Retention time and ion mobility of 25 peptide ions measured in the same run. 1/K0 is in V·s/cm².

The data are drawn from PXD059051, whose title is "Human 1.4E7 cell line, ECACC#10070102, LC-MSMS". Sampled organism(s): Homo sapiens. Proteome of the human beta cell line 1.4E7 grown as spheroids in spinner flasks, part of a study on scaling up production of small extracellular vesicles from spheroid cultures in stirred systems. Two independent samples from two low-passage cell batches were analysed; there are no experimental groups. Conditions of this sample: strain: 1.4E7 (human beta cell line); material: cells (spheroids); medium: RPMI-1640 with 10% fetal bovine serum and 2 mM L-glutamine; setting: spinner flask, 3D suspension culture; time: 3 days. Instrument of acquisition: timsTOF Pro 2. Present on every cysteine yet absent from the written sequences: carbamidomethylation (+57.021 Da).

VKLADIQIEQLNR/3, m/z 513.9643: 29.1 min, 1/K0 0.762
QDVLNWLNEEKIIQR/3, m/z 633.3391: 37.3 min, 1/K0 0.861
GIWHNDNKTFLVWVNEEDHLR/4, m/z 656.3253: 34.8 min, 1/K0 0.897
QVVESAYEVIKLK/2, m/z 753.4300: 28.7 min, 1/K0 1.078
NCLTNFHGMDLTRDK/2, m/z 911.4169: 23.2 min, 1/K0 1.133
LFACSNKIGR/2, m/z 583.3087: 13.1 min, 1/K0 0.915
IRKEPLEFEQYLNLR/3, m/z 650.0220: 33.2 min, 1/K0 0.869
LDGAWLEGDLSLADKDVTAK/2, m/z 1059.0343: 36.6 min, 1/K0 1.235
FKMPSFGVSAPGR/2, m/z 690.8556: 30.3 min, 1/K0 0.977
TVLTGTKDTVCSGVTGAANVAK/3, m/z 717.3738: 19.6 min, 1/K0 0.998
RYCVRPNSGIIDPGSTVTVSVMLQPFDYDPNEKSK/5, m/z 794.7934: 36.3 min, 1/K0 1.067
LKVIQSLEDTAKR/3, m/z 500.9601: 20.8 min, 1/K0 0.777
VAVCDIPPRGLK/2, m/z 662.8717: 19.1 min, 1/K0 0.955
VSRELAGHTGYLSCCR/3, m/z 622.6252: 13.0 min, 1/K0 0.831
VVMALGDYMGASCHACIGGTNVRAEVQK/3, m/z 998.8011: 29.8 min, 1/K0 1.112
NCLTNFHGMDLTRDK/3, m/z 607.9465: 23.3 min, 1/K0 0.845
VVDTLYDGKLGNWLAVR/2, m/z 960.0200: 36.4 min, 1/K0 1.230
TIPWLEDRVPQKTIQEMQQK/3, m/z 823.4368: 32.3 min, 1/K0 1.005
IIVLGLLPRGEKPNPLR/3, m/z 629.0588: 32.9 min, 1/K0 0.897
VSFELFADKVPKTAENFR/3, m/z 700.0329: 33.4 min, 1/K0 0.960
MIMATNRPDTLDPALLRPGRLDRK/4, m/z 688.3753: 27.1 min, 1/K0 0.895
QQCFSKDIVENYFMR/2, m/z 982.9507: 33.8 min, 1/K0 1.159
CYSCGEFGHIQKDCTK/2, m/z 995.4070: 12.7 min, 1/K0 1.115
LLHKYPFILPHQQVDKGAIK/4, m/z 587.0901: 22.3 min, 1/K0 0.869
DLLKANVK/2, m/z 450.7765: 12.6 min, 1/K0 0.802